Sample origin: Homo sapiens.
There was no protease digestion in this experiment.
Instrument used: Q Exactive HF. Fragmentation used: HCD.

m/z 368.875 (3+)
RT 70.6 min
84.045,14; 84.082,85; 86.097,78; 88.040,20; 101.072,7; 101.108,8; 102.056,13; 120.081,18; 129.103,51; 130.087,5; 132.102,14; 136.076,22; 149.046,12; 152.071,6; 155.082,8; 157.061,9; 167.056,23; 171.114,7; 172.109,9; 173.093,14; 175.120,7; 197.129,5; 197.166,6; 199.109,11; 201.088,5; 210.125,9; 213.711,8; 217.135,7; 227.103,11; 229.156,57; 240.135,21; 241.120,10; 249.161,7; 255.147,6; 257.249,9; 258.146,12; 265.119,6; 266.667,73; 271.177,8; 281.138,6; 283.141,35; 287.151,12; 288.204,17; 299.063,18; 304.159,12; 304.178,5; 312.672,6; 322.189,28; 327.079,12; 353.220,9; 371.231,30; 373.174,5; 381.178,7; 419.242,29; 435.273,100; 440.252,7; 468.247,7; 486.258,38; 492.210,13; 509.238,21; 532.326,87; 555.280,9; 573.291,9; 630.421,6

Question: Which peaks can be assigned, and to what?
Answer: 84.05 is imm E-H2O; 84.08 is imm K-NH3; 86.10 is imm L/I; 88.04 is imm D; 101.11 is a1+; 102.06 is imm E; 120.08 is imm F; 132.10 is y1+; 240.14 is b2-H2O+; 241.12 is b2-NH3+; 258.15 is b2+; 266.67 is y4++; 271.18 is y2-NH3+; 287.15 is b5++; 288.20 is y2+; 304.18 is internal-FR; 353.22 is b3-H2O+; 371.23 is b3+; 435.27 is y3+; 468.25 is b4-H2O+; 486.26 is b4+; 532.33 is y4+; 555.28 is b5-H2O+; 573.29 is b5+

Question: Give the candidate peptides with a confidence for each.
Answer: KELDSPFRL - 99%

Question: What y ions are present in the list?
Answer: y1, y2, y3 and y4.

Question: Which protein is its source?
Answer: Protein PHTF2 (PHTF2, Q8N3S3), residues 737 to 745.

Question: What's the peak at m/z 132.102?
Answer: m/z 132.102 = y1+; the last residue (L), charge 1+.

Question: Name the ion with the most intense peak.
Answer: m/z: 435.273 | Ion: y3+ | Description: the last 3 residues (FRL), charge 1+